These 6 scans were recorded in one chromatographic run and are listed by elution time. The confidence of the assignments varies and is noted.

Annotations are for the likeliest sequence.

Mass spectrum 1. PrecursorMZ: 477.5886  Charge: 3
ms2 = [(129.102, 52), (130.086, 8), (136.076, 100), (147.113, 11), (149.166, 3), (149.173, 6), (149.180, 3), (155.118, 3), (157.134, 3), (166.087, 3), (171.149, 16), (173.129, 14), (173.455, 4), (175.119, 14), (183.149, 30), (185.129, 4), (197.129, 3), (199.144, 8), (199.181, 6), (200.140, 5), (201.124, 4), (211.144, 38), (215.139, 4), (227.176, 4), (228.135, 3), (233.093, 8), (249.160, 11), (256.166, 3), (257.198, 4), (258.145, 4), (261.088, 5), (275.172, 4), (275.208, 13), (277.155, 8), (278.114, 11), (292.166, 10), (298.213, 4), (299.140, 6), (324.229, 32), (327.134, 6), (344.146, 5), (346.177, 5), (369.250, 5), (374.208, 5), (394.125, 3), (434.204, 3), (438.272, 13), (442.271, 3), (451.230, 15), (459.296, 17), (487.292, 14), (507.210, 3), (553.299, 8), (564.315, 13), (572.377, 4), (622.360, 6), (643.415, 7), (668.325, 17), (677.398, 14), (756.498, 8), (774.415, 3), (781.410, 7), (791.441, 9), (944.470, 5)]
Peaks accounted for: 147.113 y1 +K, 275.208 y2 +K, 438.272 y3 +Y, 553.299 y4 +D, 277.155 y4(2+), 668.325 y5 +D, 781.410 y6 +I, 944.470 y7 +Y, 211.144 b2 +PL, 324.229 b3 +L, 487.292 b4 +Y, 129.102 y1-18, 130.086 y1-17, 257.198 y2-18, 183.149 a2, 459.296 a4, 199.181 LL-28 internal, 227.176 LL internal, 292.166 YK internal, 299.140 YY-28 internal, 327.134 YY internal, 344.146 IDD internal, 394.125 DDY internal, 507.210 YIDD internal, 136.076 imm. Y
Hits:
1. PLLYYIDDYKK (confidence 0.99)
Modifications: none | Theoretical neutral mass: 1429.7493 Da | Precursor mass error: -3.7 ppm | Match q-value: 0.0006

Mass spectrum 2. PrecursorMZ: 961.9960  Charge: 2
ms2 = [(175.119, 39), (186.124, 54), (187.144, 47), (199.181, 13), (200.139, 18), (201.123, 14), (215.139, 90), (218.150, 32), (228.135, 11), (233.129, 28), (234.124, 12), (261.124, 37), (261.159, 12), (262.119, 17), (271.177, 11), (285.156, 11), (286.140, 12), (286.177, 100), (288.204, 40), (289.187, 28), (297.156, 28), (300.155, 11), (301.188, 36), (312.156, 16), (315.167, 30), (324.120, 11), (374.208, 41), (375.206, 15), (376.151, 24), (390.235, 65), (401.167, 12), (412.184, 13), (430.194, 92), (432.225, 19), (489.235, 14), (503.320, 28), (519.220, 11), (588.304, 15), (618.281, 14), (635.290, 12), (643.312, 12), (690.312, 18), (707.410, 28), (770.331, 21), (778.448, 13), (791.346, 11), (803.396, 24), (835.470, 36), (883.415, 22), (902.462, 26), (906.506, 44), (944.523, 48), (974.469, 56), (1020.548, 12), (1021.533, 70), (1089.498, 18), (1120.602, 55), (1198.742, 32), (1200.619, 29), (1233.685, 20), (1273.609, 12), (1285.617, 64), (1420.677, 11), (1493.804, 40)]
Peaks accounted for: 218.150 y2 +AK, 289.187 y3 +A, 390.235 y4 +T, 503.320 y5 +I, 707.410 y7 +GF, 778.448 y8 +A, 835.470 y9 +G, 906.506 y10 +A, 1021.533 y11 +N[Deamidated], 1120.602 y12 +V, 1233.685 y13 +L, 1493.804 y15 +PY, 186.124 b2 +GK, 315.167 b3 +E, 430.194 b4 +D, 690.312 b6 +PY, 803.396 b7 +L, 902.462 b8 +V, 1273.609 b13, 1420.677 b14 +F, 200.139 y2-18, 201.123 y2-17, 271.177 y3-18, 297.156 b3-18, 412.184 b4-18, 187.144 IT-28 internal, 215.139 IT internal, 233.129 PY-28 internal, 261.124 PY internal, 261.159 FI internal, 286.140 VN[Deamidated]A internal, 286.177 ITA internal, 374.208 PYL internal, 376.151 DPY internal, 489.235 DPYL internal, 588.304 PYLVN[Deamidated] internal
Hits:
1. GKEDPYLVN[Deamidated]AGAGFITAAK (confidence 0.99)
Modifications: deamidation on N9 | Theoretical neutral mass: 1921.9785 Da | Precursor mass error: -0.6 ppm | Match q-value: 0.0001

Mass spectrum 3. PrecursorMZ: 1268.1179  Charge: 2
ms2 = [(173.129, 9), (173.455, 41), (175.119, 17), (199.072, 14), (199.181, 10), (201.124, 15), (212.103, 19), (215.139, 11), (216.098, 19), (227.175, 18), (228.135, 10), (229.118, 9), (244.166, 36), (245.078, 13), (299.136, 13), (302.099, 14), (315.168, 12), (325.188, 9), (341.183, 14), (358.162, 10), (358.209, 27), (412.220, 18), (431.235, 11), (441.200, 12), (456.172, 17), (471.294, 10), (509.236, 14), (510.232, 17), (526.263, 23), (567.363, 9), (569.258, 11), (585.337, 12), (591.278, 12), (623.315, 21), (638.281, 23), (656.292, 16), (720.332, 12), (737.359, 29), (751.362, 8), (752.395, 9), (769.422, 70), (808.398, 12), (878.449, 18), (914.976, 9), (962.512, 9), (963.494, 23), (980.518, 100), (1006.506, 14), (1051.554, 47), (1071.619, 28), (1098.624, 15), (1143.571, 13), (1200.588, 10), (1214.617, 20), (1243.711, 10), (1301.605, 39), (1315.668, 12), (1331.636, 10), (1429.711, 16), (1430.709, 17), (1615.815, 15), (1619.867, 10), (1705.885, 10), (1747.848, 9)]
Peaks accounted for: 244.166 y2 +PK, 358.209 y3 +N, 471.294 y4 +I, 585.337 y5 +N, 769.422 y7 +PS, 980.518 y9 +PN, 1051.554 y10 +A, 1214.617 y11 +Y, 1315.668 y12 +T, 1429.711 y13 +N, 1615.815 y15 +SV, 201.124 b2 +SL, 341.183 y3-17, 752.395 y7-17, 962.512 y9-18, 963.494 y9-17, 656.292 b7-18, 1301.605 b13-18, 173.129 a2, 212.103 PN internal, 215.139 TL internal, 216.098 NT internal, 228.135 NI internal, 229.118 LD internal, 245.078 DE internal, 299.136 NPS internal, 302.099 DEG internal, 315.168 VNT internal, 325.188 INP internal, 358.162 LDE internal, 412.220 PSNI internal, 431.235 LMSV internal, 510.232 PNPSN internal, 526.263 PSNIN internal, 623.315 PNPSNI internal, 1430.709 y13+i
Hits:
1. SLDEGATLMSVNTYAPNPSNINPK selected as M+2 (confidence 0.90)
2. SLDDGATLM[Oxidation]SVNTYAPNPSNINPK (confidence 0.10)
Modifications: none | Theoretical neutral mass: 2532.2166 Da | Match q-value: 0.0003

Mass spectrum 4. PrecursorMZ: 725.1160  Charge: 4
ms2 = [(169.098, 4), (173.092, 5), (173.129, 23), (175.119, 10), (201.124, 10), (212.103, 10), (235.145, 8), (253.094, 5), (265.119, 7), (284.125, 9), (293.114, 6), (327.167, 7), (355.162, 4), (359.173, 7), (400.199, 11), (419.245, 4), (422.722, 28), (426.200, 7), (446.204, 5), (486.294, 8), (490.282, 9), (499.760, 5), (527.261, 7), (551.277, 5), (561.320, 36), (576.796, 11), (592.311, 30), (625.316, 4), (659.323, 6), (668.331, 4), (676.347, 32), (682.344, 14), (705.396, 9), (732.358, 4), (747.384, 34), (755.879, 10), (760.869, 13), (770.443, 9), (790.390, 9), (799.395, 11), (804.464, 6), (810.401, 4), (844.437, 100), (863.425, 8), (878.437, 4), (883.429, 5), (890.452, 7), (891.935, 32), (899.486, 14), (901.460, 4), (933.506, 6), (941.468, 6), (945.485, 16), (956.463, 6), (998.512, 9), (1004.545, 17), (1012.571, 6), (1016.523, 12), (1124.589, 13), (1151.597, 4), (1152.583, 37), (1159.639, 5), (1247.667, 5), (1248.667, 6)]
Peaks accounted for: 175.119 y1 +R, 419.245 y3 +LM, 490.282 y4 +A, 561.320 y5 +A, 676.347 y6 +D, 747.384 y7 +A, 844.437 y8 +P, 422.722 y8(2+), 945.485 y9 +T, 1016.523 y10 +A, 400.199 b3 +YVH, 956.463 b8, 527.261 b9(2+) +P, 1152.583 b10 +V, 576.796 b10(2+), 625.316 b11(2+) +P, 682.344 b12(2+) +N, 755.879 b13(2+) +F, 799.395 b14(2+) +S, 863.425 b16(2+) +AG, 891.935 b17(2+) +G, 941.468 b18(2+) +V, 659.323 y6-17, 998.512 y10-18, 499.760 y10-18(2+), 790.390 b14-18(2+), 883.429 b17-17(2+), 235.145 a2, 1124.589 a10, 169.098 PA internal, 173.092 AT internal, 212.103 PN internal, 253.094 HD internal, 284.125 PAD internal, 355.162 PADA internal, 359.173 PNF internal, 426.200 PADAA internal, 446.204 PNFS internal
Hits:
1. YVHDN[Deamidated]GRLPVPNFSAGGVATPADAALMR (confidence 0.90)
Modifications: deamidation on N5 | Theoretical neutral mass: 2896.4290 Da | Precursor mass error: +2.0 ppm | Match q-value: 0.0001

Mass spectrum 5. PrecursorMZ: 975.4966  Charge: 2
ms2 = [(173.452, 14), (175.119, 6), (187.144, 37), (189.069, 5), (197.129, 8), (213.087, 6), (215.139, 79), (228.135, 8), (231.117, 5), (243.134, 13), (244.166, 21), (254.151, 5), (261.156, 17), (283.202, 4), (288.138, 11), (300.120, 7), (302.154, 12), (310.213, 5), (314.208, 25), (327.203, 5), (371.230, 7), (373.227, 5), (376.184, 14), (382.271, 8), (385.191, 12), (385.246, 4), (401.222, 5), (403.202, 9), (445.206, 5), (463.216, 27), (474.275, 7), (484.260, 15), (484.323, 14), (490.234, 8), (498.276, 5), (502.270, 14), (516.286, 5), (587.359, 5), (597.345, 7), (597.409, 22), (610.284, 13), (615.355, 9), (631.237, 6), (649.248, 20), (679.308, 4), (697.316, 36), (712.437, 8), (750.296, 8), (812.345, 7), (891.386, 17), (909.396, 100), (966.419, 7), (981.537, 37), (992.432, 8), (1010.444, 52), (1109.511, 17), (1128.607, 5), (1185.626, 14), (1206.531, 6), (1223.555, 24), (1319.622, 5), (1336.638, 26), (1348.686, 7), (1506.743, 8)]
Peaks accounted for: none made
Hits: no confident match

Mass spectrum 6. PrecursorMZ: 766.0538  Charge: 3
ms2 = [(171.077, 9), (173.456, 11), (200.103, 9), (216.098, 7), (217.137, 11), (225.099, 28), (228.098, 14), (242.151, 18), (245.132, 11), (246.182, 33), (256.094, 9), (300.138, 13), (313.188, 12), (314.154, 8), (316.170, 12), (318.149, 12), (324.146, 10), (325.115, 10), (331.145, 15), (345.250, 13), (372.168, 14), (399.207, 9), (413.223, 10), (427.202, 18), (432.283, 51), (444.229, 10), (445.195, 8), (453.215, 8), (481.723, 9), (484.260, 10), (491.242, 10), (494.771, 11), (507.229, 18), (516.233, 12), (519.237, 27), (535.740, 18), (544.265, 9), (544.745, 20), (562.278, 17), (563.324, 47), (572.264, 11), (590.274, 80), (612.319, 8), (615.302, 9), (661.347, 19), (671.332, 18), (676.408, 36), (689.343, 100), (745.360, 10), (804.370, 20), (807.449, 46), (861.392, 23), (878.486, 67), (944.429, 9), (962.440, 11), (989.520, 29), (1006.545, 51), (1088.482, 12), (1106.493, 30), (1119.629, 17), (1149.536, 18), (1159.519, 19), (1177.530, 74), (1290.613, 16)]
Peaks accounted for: 246.182 y2 +VK, 345.250 y3 +V, 432.283 y4 +S, 563.324 y5 +M, 676.408 y6 +I, 807.449 y7 +M, 878.486 y8 +A, 1006.545 y9 +Q, 1119.629 y10 +I, 225.099 b2 +HS, 372.168 b3 +F, 519.237 b4 +F, 590.274 b5 +A, 689.343 b6 +V, 804.370 b7 +N[Deamidated], 861.392 b8 +G, 962.440 b9 +T, 481.723 b9(2+), 1106.493 b11 +SG, 1177.530 b12 +A, 1290.613 b13 +I, 745.360 b15(2+) +QA, 989.520 y9-17, 494.771 y9-18(2+), 572.264 b5-18, 671.332 b6-18, 944.429 b9-18, 516.233 b10-18(2+), 1088.482 b11-18, 544.745 b11-18(2+), 1159.519 b12-18, 491.242 a4, 562.278 a5, 661.347 a6, 1149.536 a12, 200.103 QA internal, 216.098 SGA internal, 217.137 MI-28 internal, 242.151 IQ internal, 245.132 MI internal, 300.138 MSV-18 internal, 313.188 AIQ internal, 316.170 AMI internal, 318.149 MSV internal, 331.145 QAM internal, 444.229 IQAM internal, 453.215 SFFA internal
Hits:
1. HSFFAVN[Deamidated]GTSGAIQAMIMSVVK (confidence 0.99)
Modifications: deamidation on N7 | Theoretical neutral mass: 2295.1392 Da | Precursor mass error: +0.2 ppm | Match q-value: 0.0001

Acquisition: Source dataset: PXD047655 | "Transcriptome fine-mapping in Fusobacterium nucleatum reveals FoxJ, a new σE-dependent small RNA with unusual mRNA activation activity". Origin (species): Fusobacterium nucleatum subsp. nucleatum ATCC 23726. The digestion used trypsin. The fragmentation method was HCD, and the measurements were made on Orbitrap Fusion.